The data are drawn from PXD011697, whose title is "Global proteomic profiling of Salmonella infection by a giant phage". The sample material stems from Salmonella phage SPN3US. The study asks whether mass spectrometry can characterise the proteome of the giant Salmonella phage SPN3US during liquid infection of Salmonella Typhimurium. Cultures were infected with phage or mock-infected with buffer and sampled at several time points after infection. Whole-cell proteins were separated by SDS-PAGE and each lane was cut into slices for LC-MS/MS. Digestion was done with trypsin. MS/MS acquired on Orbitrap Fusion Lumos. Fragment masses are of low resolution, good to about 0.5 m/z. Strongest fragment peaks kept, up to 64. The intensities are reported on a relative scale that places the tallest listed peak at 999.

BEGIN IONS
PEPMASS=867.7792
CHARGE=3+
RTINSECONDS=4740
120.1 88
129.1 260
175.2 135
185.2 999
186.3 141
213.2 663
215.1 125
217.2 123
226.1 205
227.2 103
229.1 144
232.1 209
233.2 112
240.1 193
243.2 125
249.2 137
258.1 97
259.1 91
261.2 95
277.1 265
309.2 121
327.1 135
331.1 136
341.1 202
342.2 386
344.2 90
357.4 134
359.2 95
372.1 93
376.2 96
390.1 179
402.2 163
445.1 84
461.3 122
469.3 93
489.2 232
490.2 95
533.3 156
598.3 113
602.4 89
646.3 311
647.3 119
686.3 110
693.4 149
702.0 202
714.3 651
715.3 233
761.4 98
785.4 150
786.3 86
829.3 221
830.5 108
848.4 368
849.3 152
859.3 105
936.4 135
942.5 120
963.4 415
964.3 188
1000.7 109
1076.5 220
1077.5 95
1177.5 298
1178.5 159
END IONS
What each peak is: a2 (185.2), b2 (213.2), y9 (963.4), b3 (342.2), y8 (848.4), y6 (646.3), y11 (1177.5), b4 (489.2), y10 (1076.5), y2 (232.1), y13^2 (702.0), y9 13C (964.3), y4 (402.2), y11 13C (1178.5), y5 (533.3), y8 13C (849.3), y3 (331.1), y1 (175.2), y2-NH3 (215.1), a4 (461.3), y6 13C (647.3), y18^2 (1000.7), y7 (761.4), b4 13C (490.2), y10 13C (1077.5), b5 (602.4), imm F (120.1)
Likeliest peptide: IVEFIEKPDQPQTLDSDLMAVGR
How sure: very high
Elemental formula: C114H185N29O38S
Monoisotopic mass: 2600.3156 Da
Bonds covered: 16 of 22
Neutral mass: 2600.316 Da